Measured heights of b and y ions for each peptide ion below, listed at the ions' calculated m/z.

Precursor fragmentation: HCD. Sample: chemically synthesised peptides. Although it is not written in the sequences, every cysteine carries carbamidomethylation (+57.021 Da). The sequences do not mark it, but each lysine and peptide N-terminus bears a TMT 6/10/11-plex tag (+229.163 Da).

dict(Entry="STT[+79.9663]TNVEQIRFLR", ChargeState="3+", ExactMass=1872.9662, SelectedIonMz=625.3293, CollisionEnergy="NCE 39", mz=[175.119, 288.203, 317.202, 352.732, 416.761, 418.250, 435.271, 481.283, 530.817, 587.838, 638.362, 832.515], intensity=[1000, 120, 190, 60, 400, 180, 210, 70, 70, 110, 290, 40], label=["y1", "y2", "b1", "y5++", "y6++", "b2", "y3", "y7++", "y8++", "y9++", "y10++", "y6"])

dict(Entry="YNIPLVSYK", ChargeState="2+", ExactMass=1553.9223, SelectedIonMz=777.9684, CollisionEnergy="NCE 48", mz=[376.276, 393.234, 507.276, 539.339, 620.361, 626.371, 717.413, 725.440, 830.497, 838.524, 935.576], intensity=[210, 730, 1000, 90, 160, 150, 20, 50, 20, 10, 30], label=["y1", "b1", "b2", "y2", "b3", "y3", "b4", "y4", "b5", "y5", "y6"])

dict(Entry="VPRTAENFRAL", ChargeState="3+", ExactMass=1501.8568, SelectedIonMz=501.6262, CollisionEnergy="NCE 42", mz=[132.102, 203.139, 291.700, 329.239, 359.240, 377.742, 442.264, 499.285, 506.309, 572.819, 587.820, 620.352, 749.394, 820.431, 921.479, 997.563], intensity=[190, 120, 200, 1000, 70, 70, 310, 640, 130, 220, 230, 270, 170, 140, 140, 20], label=["y1", "y2", "b3++", "b1", "y3", "b5++", "b6++", "b7++", "y4", "b8++", "y10++", "y5", "y6", "y7", "y8", "b7"])

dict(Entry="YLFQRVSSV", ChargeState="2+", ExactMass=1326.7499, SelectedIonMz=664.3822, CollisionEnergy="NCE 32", mz=[118.086, 205.118, 292.150, 391.219, 393.234, 469.276, 506.318, 518.811, 547.320, 562.327, 605.843, 653.386, 675.378, 781.445, 822.447, 935.531, 937.546], intensity=[95, 476, 143, 238, 1000, 952, 762, 190, 143, 333, 571, 762, 190, 286, 333, 476, 48], label=["y1", "y2", "y3", "y4", "b1", "b5++", "b2", "b6++", "y5", "b7++", "b8++", "b3", "y6", "b4", "y7", "y8", "b5"])

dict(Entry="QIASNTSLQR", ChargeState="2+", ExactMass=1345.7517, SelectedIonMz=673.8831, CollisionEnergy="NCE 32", mz=[175.119, 303.178, 358.229, 416.262, 471.313, 503.294, 542.350, 604.341, 629.382, 718.384, 743.425, 805.416, 844.473, 876.453, 931.505, 989.537, 1044.589, 1172.647], intensity=[686, 86, 1000, 57, 486, 86, 229, 86, 114, 86, 171, 257, 200, 714, 343, 886, 286, 286], label=["y1", "y2", "b1", "y3", "b2", "y4", "b3", "y5", "b4", "y6", "b5", "y7", "b6", "y8", "b7", "y9", "b8", "b9"])

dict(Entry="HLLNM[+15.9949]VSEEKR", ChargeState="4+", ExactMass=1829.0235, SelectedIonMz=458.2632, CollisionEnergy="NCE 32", mz=[175.119, 184.118, 240.660, 266.692, 297.202, 331.213, 354.224, 367.229, 395.735, 413.218, 427.741, 439.251, 450.913, 477.276, 480.313, 488.785, 532.377, 562.303, 593.397, 619.324, 675.866, 707.440, 854.476, 877.494], intensity=[70, 80, 140, 250, 90, 70, 340, 1000, 100, 20, 180, 700, 10, 10, 870, 550, 10, 250, 160, 590, 70, 100, 10, 20], label=["y1", "b1++", "b2++", "y2++", "b3++", "y3++", "b4++", "b1", "y4++", "y8+++", "b5++", "y5++", "y9+++", "b6++", "b2", "y6++", "y2", "y7++", "b3", "y8++", "y9++", "b4", "b5", "y5"])

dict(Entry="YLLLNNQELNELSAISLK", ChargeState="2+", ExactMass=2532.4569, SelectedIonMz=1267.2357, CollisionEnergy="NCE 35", mz=[376.276, 393.234, 489.360, 506.318, 576.392, 619.402, 689.476, 732.486, 760.513, 846.529, 847.545, 1088.630, 1089.672, 1203.715, 1217.673, 1316.799, 1330.757, 1444.800, 1445.841, 1573.842, 1686.926, 1687.943, 1773.958, 1801.986, 1844.996, 1915.070, 1958.080], intensity=[595, 571, 238, 786, 857, 1000, 286, 571, 238, 357, 524, 238, 214, 286, 357, 214, 214, 143, 238, 310, 119, 214, 48, 214, 48, 119, 71], label=["y1", "b1", "y2", "b2", "y3", "b3", "y4", "b4", "y5", "b5", "y6", "b7", "y8", "y9", "b8", "y10", "b9", "b10", "y11", "b11", "b12", "y13", "b13", "y14", "b14", "y15", "b15"])

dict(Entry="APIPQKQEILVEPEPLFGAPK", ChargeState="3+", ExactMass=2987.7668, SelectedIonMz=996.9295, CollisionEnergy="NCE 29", mz=[301.207, 376.276, 398.260, 473.328, 479.800, 511.344, 544.366, 547.360, 592.847, 601.387, 611.390, 657.369, 675.911, 732.453, 736.456, 748.456, 788.995, 838.529, 861.540, 903.050, 951.577, 958.592, 1016.098, 1064.625, 1087.635, 1093.713, 1121.167, 1127.167, 1184.688, 1194.701, 1223.212, 1239.722, 1258.730, 1313.730, 1344.791, 1350.815, 1412.799, 1463.899, 1525.883, 1576.983, 1638.967, 1676.051, 1805.094], intensity=[320, 50, 30, 790, 110, 200, 90, 40, 80, 280, 60, 10, 310, 420, 20, 210, 630, 580, 40, 1000, 50, 440, 270, 20, 40, 20, 60, 20, 580, 50, 30, 140, 70, 160, 140, 30, 90, 40, 70, 50, 20, 50, 110], label=["b1", "y1", "b2", "y2", "y7++", "b3", "y3", "b6++", "y9++", "y4", "b7++", "y10++", "b8++", "b9++", "b5", "y5", "b10++", "b11++", "y6", "b12++", "b13++", "y7", "b14++", "b15++", "y8", "b6", "b16++", "y16++", "y9", "b17++", "b18++", "y18++", "b19++", "y10", "y20++", "b8", "y11", "b9", "y12", "b10", "y13", "b11", "b12"])

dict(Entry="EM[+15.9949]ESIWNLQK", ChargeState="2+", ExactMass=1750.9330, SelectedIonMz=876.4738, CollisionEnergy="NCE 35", mz=[359.213, 376.276, 459.274, 504.334, 506.248, 617.418, 635.291, 722.323, 731.461, 917.541, 1021.486, 1030.625, 1117.657, 1135.529, 1246.699], intensity=[610, 1000, 80, 580, 100, 380, 140, 230, 480, 690, 70, 140, 180, 100, 100], label=["b1", "y1", "y5++", "y2", "b2", "y3", "b3", "b4", "y4", "y5", "b6", "y6", "y7", "b7", "y8"])

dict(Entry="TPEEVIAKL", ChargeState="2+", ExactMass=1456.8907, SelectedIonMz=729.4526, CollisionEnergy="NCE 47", mz=[331.218, 489.360, 557.313, 560.397, 673.481, 686.356, 772.549, 785.424, 898.508, 901.592, 969.545, 1030.635, 1127.687], intensity=[1000, 390, 240, 650, 320, 690, 90, 340, 130, 40, 50, 30, 110], label=["b1", "y2", "b3", "y3", "y4", "b4", "y5", "b5", "b6", "y6", "b7", "y7", "y8"])

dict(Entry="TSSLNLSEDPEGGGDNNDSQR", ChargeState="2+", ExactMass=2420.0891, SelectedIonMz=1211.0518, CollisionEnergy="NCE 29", mz=[175.119, 331.218, 390.210, 418.250, 505.282, 618.366, 619.279, 732.409, 733.322, 845.493, 905.371, 932.525, 962.392, 1019.414, 1061.568, 1176.595, 1245.509, 1360.536, 1402.690, 1459.711, 1489.579, 1516.733, 1576.611, 1688.781, 1803.738, 1916.822], intensity=[40, 40, 200, 30, 40, 70, 10, 120, 180, 110, 20, 60, 20, 120, 90, 930, 1000, 60, 70, 10, 30, 10, 80, 80, 40, 20], label=["y1", "b1", "y3", "b2", "b3", "b4", "y5", "b5", "y6", "b6", "y8", "b7", "y9", "y10", "b8", "b9", "y12", "y13", "b11", "b12", "y14", "b13", "y15", "b15", "y17", "y18"])